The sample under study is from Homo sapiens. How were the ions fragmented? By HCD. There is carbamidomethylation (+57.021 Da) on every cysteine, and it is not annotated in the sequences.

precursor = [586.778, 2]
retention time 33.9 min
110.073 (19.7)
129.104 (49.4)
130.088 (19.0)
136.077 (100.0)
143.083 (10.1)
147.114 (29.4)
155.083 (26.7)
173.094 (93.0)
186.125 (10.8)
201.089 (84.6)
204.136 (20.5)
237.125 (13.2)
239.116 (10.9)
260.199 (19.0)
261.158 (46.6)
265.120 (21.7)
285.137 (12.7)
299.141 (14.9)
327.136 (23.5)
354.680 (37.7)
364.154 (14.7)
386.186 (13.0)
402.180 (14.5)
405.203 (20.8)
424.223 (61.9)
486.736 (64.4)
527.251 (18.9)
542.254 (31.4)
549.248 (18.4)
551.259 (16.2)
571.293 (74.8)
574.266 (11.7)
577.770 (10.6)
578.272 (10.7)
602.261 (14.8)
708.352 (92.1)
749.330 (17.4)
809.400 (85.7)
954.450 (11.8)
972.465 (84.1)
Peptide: AEYTHFYGGK [near certain]
Modifications: none | Calculated mass: 1171.5298 Da | Share of listed intensity explained: 92% | Backbone bonds with an ion: 9 of 9 | Source protein: RING-type E3 ubiquitin-protein ligase PPIL2 (PPIL2, Q13356) | Species: Homo sapiens | Observed mass: 1171.541 Da | Residues whose order the peaks leave open: none
Peak assignments:
| m/z | ion |
|---|---|
| 147.114 | y(1) |
| 204.136 | y(2) |
| 261.158 | y(3) |
| 424.223 | y(4) |
| 571.293 | y(5) |
| 708.352 | y(6) |
| 354.680 | y(6)^2 |
| 809.400 | y(7) |
| 405.203 | y(7)^2 |
| 972.465 | y(8) |
| 486.736 | y(8)^2 |
| 551.259 | y(9)^2 |
| 201.089 | b(2) |
| 364.154 | b(3) |
| 602.261 | b(5) |
| 749.330 | b(6) |
| 129.104 | y(1)-18 |
| 130.088 | y(1)-17 |
| 186.125 | y(2)-18 |
| 954.450 | y(8)-18 |
| 542.254 | y(9)-18^2 |
| 173.094 | a(2) |
| 574.266 | a(5) |
| 577.770 | prec-18^2 |
| 237.125 | int(YT-28) |
| 239.116 | int(TH) |
| 265.120 | int(YT) |
| 285.137 | int(HF) |
| 386.186 | int(THF) |
| 402.180 | int(YTH) |
| 549.248 | int(YTHF) |
| 110.073 | Imm-H |
| 136.077 | Imm-Y |
| 578.272 | prec-18^2 M+1 |